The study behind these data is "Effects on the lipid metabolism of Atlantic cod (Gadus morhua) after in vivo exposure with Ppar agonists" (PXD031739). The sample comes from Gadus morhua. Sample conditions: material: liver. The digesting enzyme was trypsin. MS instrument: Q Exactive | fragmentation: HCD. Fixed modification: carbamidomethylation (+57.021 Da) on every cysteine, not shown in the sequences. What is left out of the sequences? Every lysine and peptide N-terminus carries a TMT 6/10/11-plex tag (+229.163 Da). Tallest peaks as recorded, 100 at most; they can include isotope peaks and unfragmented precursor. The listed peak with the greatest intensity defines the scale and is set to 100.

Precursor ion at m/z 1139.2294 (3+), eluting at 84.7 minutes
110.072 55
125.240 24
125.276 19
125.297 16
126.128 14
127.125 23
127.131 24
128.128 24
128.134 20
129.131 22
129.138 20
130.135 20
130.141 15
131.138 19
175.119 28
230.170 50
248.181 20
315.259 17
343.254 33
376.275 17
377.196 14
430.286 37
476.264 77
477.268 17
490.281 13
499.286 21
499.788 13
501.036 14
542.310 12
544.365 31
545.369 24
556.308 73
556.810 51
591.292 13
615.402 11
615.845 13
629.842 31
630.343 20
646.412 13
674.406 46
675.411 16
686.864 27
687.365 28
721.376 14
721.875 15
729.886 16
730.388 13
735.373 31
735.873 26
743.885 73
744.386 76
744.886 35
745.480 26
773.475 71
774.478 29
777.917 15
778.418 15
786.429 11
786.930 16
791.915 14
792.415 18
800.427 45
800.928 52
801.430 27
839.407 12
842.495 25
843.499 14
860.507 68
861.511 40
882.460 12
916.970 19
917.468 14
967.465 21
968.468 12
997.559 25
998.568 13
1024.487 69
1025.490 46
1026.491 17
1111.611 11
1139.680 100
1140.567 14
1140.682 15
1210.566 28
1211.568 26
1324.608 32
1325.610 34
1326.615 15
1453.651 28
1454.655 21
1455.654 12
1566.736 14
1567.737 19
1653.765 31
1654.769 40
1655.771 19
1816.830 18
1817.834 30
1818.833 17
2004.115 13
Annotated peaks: [(175.12, "y1 +R"), (377.20, "y3 +AM"), (476.26, "y4 +V"), (591.29, "y5 +D"), (839.41, "y7 +TF"), (967.47, "y9 +GA"), (1024.49, "y10 +G"), (1210.57, "y11 +W"), (1324.61, "y12 +N"), (1453.65, "y13 +E"), (1566.74, "y14 +L"), (1653.77, "y15 +S"), (1816.83, "y16 +Y"), (343.25, "b1 +I"), (430.29, "b2 +S"), (674.41, "b4 +PF"), (773.48, "b5 +V"), (860.51, "b6 +S"), (997.56, "b7 +H"), (499.29, "b7²⁺"), (1111.61, "b8 +N"), (556.31, "b8²⁺"), (629.84, "b9²⁺ +F"), (686.86, "b10²⁺ +N"), (743.89, "b11²⁺ +N"), (800.43, "b12²⁺ +L"), (842.50, "b6-H2O"), (490.28, "b7-H2O²⁺"), (735.37, "b11-NH3²⁺"), (791.92, "b12-NH3²⁺"), (315.26, "a1"), (646.41, "a4"), (745.48, "a5"), (477.27, "int LYSL"), (110.07, "imm H"), (230.17, "tag ion"), (126.13, "reporter ion"), (127.13, "reporter ion"), (127.13, "reporter ion"), (128.13, "reporter ion"), (128.13, "reporter ion"), (129.13, "reporter ion"), (129.14, "reporter ion"), (130.14, "reporter ion"), (130.14, "reporter ion"), (131.14, "reporter ion"), (499.79, "b7²⁺+i"), (556.81, "b8²⁺+i"), (630.34, "b9²⁺+i"), (675.41, "b4+i"), (687.37, "b10²⁺+i"), (735.87, "b11-NH3²⁺+i"), (744.39, "b11²⁺+i"), (744.89, "b11²⁺+2i"), (774.48, "b5+i"), (792.42, "b12-NH3²⁺+i"), (800.93, "b12²⁺+i"), (801.43, "b12²⁺+2i"), (843.50, "b6-H2O+i"), (861.51, "b6+i"), (968.47, "y9+i"), (998.57, "b7+i"), (1025.49, "y10+i"), (1026.49, "y10+2i"), (1211.57, "y11+i"), (1325.61, "y12+i"), (1326.62, "y12+2i"), (1454.66, "y13+i"), (1455.65, "y13+2i"), (1567.74, "y14+i"), (1654.77, "y15+i"), (1655.77, "y15+2i"), (1817.83, "y16+i"), (1818.83, "y16+2i")]
Candidates, best first:
1. ISPFVSHNFNNLYSLENWGGATFDVAMR | 99%
Chemical formula: C153[13C]4H228N39[15N]O44S
Calculated monoisotopic mass: 3414.6658 Da
Error: +0.2 ppm
Explained intensity: 81%
Backbone bonds with an ion: 23 of 27
From protein: Pyruvate carboxylase (pc, A0A8C5FNX4)
Protein positions: 635-662
Measured neutral mass: 3414.666 Da
Order not shown by the fragments: P3-F4, G20-A21, T22-F23, A26-M27